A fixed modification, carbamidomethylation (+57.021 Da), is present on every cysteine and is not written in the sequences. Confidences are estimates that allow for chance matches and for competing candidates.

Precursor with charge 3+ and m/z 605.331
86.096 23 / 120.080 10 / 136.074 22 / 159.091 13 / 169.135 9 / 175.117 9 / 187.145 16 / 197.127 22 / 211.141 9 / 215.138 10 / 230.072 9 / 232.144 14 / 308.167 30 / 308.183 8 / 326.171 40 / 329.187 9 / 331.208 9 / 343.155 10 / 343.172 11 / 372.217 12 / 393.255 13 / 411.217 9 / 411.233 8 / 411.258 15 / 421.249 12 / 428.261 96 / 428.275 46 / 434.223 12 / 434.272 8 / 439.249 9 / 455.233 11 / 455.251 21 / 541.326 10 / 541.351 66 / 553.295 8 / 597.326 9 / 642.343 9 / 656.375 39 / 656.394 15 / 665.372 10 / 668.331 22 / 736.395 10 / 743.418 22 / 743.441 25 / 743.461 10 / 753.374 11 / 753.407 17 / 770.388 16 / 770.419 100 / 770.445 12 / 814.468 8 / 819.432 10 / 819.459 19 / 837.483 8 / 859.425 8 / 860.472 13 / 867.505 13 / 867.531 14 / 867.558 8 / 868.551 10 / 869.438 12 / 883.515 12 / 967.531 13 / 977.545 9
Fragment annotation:
  175.117 y1 +R
  329.187 y3 +GP
  308.167 y6++ +ATN
  743.418 y7 +K
  372.217 y7++
  326.171 b3 +[Gln->pyro-Glu]-QLT
  859.425 b7
  736.395 y13-NH3++
  197.127 a2
  86.096 immonium L/I
  120.080 immonium F
Suggested sequence: [Gln->pyro-Glu]-QLTEEKFIVKATNGPR (0.90)
Chemical formula: C81H132N22O25; Matched intensity: 17%; Backbone bonds with an ion: 6 of 15; From protein: 26S proteasome regulatory subunit 10B (PSMC6, P62333); Protein positions: 63-78

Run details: Origin (species): Homo sapiens. Conditions of this sample: material: induced pluripotent stem cells; strain: 32R1-P32. The protease here was trypsin. Run on TripleTOF 5600.